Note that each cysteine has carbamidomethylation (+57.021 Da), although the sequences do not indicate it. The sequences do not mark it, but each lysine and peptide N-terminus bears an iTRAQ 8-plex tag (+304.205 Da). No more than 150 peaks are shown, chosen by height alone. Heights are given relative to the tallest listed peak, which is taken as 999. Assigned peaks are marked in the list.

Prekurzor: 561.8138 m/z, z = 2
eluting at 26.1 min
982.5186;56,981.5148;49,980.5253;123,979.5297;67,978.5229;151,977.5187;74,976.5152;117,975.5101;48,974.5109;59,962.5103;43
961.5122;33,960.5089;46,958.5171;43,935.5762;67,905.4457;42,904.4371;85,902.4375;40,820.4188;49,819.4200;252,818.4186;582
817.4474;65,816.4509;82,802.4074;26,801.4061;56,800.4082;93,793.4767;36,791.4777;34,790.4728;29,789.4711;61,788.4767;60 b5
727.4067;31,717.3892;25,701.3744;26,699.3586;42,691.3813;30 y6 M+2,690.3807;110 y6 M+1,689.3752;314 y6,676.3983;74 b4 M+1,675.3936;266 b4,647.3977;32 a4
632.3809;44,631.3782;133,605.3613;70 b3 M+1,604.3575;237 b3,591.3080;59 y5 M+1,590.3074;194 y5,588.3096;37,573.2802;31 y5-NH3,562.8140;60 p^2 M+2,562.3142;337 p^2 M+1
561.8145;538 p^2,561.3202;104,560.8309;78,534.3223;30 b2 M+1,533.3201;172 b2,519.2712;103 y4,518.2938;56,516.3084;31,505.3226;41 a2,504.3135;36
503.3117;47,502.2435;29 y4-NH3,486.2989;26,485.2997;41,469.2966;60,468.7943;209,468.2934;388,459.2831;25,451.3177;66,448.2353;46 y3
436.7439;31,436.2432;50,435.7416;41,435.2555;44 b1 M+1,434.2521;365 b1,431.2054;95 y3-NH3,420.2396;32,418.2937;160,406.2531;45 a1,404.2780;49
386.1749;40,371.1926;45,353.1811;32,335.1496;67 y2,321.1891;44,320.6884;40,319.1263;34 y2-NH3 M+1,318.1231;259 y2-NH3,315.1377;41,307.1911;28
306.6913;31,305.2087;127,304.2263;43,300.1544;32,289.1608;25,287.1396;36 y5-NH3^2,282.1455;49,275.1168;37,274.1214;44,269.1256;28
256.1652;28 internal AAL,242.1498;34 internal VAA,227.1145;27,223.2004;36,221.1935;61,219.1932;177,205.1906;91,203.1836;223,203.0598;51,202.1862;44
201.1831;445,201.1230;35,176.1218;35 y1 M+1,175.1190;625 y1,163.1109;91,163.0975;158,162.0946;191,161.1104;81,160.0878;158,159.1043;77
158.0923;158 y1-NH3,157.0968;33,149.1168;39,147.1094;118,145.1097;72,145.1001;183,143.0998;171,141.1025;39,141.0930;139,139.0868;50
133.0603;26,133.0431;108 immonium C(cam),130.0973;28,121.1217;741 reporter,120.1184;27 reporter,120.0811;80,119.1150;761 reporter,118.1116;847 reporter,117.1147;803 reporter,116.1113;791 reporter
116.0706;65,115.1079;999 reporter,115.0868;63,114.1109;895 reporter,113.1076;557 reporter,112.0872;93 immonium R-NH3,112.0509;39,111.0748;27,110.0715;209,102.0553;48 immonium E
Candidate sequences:
1) EVAALCR | high, 99%
Calculated mass: 1121.6170 Da; Explained intensity: 57%; Species: Homo sapiens; Residues whose order the peaks leave open: none

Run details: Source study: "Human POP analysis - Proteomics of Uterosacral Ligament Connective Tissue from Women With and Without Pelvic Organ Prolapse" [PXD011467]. Biological source: Homo sapiens. Cleavage enzyme: trypsin. For these measurements the instrument was Q Exactive.